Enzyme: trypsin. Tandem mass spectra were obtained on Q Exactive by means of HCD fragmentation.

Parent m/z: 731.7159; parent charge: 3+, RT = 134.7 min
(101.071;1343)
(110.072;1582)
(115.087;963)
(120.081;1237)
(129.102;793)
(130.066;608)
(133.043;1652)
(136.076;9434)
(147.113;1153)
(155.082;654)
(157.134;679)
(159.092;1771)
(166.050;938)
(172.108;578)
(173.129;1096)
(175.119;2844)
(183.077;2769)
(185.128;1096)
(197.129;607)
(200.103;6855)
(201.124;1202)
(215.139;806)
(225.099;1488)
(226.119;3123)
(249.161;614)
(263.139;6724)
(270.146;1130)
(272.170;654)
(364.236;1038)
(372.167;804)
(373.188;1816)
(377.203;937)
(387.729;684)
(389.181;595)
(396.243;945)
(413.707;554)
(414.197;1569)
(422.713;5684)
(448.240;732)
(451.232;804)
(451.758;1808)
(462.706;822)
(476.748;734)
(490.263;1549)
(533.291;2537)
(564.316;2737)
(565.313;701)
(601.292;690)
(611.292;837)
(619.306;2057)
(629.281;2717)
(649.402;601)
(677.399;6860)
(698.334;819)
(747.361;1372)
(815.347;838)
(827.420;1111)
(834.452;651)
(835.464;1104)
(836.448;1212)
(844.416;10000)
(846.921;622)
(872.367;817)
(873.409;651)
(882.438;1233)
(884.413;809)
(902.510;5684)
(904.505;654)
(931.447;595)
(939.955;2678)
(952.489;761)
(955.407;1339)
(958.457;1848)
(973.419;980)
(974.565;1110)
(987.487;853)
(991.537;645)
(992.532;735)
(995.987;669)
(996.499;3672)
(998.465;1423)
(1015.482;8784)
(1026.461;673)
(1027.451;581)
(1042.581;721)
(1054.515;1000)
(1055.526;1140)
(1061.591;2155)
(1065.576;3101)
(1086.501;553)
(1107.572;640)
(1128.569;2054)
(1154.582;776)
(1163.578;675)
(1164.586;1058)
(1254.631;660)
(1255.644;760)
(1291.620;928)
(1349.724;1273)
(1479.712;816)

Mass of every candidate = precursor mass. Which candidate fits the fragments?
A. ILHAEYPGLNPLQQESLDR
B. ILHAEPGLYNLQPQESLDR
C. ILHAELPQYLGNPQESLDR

C. Matching the b and y ions to the spectrum gives 7 for A, 10 for B and 19 for C.

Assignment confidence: near certain
Peak annotations: y1+ +R 175.119, y4+ +SLD 490.263, y5+ +E 619.306, y6+ +Q 747.361, y7+ +P 844.416, y7++ 422.713, y8+ +N 958.457, y9+ +G 1015.482, y10+ +L 1128.569, y11+ +Y 1291.620, b3+ +ILH 364.236, b5+ +AE 564.316, b6+ +L 677.399, b7++ +P 387.729, b8+ +Q 902.510, b8++ 451.758, b9+ +Y 1065.576, b9++ 533.291, b12+ +LGN 1349.724, y5-H2O+ 601.292, y7-H2O++ 413.707, y7-NH3++ 414.197, a6+ 649.402, internal SL-CO 173.129, internal SL 201.124, internal PQ 226.119, internal PQY 389.181, internal LHAE 451.232, imm(Q) 101.071, imm(H) 110.072, imm(Y) 136.076